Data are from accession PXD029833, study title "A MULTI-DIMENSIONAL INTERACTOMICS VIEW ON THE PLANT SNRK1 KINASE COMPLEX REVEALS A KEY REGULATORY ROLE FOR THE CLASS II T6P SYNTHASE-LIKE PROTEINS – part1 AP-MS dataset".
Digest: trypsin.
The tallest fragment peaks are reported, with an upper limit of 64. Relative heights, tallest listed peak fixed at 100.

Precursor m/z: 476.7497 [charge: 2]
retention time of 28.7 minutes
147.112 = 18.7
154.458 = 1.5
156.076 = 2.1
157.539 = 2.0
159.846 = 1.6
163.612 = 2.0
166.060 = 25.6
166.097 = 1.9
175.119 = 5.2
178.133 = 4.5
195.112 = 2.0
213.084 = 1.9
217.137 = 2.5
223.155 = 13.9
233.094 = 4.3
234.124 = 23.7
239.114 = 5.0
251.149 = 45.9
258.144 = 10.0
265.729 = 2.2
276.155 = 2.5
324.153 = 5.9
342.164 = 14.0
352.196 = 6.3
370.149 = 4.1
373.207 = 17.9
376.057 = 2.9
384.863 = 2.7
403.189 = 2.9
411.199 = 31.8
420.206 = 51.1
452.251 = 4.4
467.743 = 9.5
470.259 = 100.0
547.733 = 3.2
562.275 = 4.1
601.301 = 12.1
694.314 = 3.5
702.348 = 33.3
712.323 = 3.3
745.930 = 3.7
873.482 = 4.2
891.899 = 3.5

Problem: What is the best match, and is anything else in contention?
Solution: IHTMPPEK
Chance of being right: 99%
Alternatives: none in contention

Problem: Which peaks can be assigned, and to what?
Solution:
147.112  y1
195.112  PP internal
223.155  a2
233.094  TM internal
239.114  HT internal
251.149  b2
258.144  y2-H2O
276.155  y2
324.153  PPE internal
352.196  b3
373.207  y3
411.199  y7-H2O++
420.206  y7++
452.251  y4-H2O
467.743  prec-H2O++
470.259  y4
562.275  b5-H2O
601.301  y5
702.348  y6

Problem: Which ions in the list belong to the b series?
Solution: b2 and b3.

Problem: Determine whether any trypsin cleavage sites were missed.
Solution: No site was missed.

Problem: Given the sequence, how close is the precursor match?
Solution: The m/z should be 476.7497 in theory, so the error is +0.1 ppm.